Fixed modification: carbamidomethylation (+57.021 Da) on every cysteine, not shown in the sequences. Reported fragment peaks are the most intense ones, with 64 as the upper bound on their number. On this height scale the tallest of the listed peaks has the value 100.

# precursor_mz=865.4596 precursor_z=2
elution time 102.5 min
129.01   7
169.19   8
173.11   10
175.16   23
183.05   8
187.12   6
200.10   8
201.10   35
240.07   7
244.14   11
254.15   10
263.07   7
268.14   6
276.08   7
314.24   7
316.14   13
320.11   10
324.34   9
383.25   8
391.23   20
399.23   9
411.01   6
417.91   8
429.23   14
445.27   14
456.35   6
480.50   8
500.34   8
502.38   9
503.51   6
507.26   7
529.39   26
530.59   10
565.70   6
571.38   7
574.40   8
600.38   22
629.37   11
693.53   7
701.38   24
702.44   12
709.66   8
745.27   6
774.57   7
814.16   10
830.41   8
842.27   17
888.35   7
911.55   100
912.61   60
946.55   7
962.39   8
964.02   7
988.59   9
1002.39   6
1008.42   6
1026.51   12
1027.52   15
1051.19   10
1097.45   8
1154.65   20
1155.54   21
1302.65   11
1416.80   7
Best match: LSIDFGADPLTAPLSGR (high)
Mods: none; Backbone bonds with an ion: 11 of 16; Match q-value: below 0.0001; Precursor neutral mass: 1728.905 Da
What each peak is: [(175.16, "y1"), (529.39, "y5"), (600.38, "y6"), (701.38, "y7"), (911.55, "y9"), (456.35, "y9(2+)"), (1026.51, "y10"), (1097.45, "y11"), (1154.65, "y12"), (1416.80, "y14"), (201.10, "b2"), (314.24, "b3"), (429.23, "b4"), (183.05, "b2-H2O"), (173.11, "a2"), (530.59, "y5 iso1"), (702.44, "y7 iso1"), (912.61, "y9 iso1")]

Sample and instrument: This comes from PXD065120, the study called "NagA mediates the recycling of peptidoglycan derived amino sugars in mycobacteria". This one is from Mycolicibacterium smegmatis. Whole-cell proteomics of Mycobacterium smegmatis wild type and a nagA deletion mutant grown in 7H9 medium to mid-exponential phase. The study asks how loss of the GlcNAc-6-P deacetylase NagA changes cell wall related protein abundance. Conditions of this sample: material: whole cells; medium: Middlebrook 7H9; time: mid-exponential phase (OD600 0.8); genotype: nagA deletion mutant. Cleaved with trypsin. The data come from Orbitrap Fusion. Expect fragment mass errors of up to 0.5 m/z.